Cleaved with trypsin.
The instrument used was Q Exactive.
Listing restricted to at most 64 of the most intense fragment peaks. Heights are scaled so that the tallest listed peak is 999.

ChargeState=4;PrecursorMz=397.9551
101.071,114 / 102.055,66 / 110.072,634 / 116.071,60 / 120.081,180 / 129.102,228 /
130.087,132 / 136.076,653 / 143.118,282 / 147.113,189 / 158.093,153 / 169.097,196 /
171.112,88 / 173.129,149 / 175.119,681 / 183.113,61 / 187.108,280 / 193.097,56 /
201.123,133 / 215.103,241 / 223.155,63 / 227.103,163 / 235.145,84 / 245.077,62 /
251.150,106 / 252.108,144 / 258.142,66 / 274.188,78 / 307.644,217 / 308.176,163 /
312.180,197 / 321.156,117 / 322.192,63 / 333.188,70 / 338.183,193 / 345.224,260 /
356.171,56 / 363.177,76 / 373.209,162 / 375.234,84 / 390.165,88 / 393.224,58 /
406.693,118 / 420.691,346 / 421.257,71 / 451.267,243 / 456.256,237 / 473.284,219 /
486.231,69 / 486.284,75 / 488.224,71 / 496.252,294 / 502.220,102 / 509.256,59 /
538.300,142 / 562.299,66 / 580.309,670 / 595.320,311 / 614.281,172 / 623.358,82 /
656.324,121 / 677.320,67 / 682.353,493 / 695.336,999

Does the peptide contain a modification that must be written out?
No reportable modification.

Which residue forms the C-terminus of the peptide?
R (arginine).

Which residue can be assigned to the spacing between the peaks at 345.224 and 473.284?
A residue mass of 128.059, that of glutamine (Q), matches the observed gap of 128.060.

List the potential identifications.
HNPHQPEYLQAVR (confidence 0.99)

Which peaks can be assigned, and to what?
ion	m/z
y1 +R	175.119
y2 +V	274.188
y3 +A	345.224
y4 +Q	473.284
b2 +HN	252.108
b5 +PHQ	614.281
b5++	307.644
b6++ +P	356.171
b7++ +E	420.691
b8++ +Y	502.220
y1-NH3	158.093
y4-NH3	456.256
internal PHQ	363.177
internal PEY	390.165
imm(Q)	101.071
imm(E)	102.055
imm(H)	110.072
imm(Y)	136.076

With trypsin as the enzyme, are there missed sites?
No missed sites.